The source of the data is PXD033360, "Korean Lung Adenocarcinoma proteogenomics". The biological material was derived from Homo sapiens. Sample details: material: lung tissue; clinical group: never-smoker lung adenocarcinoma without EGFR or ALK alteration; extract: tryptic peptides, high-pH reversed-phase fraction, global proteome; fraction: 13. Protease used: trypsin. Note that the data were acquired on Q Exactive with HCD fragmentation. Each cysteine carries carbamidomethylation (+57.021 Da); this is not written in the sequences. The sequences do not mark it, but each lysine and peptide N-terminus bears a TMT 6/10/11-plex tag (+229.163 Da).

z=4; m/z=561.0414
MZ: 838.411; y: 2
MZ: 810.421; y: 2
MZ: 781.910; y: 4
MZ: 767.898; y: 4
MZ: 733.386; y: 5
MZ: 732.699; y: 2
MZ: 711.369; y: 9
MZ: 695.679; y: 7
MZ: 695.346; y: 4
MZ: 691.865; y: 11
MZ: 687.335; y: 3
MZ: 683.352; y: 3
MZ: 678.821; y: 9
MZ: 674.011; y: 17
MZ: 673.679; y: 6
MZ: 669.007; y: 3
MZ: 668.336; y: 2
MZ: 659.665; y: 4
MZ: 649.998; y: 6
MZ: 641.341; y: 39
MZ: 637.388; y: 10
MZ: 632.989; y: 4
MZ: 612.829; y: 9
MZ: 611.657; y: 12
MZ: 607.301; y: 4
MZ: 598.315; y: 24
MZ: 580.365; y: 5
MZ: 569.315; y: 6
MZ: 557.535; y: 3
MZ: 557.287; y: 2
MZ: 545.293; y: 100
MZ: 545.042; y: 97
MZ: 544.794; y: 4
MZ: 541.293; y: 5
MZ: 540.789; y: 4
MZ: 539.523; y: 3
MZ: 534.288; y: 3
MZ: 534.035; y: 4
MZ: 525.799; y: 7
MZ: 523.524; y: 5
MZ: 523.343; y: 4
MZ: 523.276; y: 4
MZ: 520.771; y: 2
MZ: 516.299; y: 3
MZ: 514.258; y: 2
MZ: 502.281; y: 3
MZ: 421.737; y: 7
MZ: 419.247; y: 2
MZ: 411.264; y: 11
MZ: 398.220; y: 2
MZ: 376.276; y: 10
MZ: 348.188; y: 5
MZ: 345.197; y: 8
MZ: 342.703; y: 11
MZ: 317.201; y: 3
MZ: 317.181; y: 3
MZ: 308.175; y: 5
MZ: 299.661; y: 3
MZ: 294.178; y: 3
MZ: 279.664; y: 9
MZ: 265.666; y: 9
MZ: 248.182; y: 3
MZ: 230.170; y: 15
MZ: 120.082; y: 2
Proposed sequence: DGRGPM(+15.99)TGSSGGDR(+28.03)GGFK (confidence 0.70) / DGRGP(+15.99)MTGSSGGDR(+28.03)GGFK (confidence 0.15)
From protein: TATA-binding protein-associated factor 2N (TAF15, Q92804)
Location: 193-210
Organism: Homo sapiens
Fragment assignments for the first candidate: 120.08 Imm-F | 230.17 tag ion | 279.66 b3++ | 299.66 b4-NH3++ | 308.18 b4++ | 317.20 a1+ | 345.20 b1+ | 348.19 b5-NH3++ | 376.28 y1+ | 411.26 y5++ | 523.34 y2+ | 525.80 y8++ | 541.29 b3-NH3+ | 545.04 parent-CH4SO++++ | 545.29 parent-CH4SO++++ isotope | 569.32 y9++ | 580.37 y3+ | 598.32 b4-NH3+ | 612.83 y10++ | 632.99 y17+++ | 637.39 y4+ | 641.34 y11++ | 683.35 y12-NH3++ | 691.87 y12++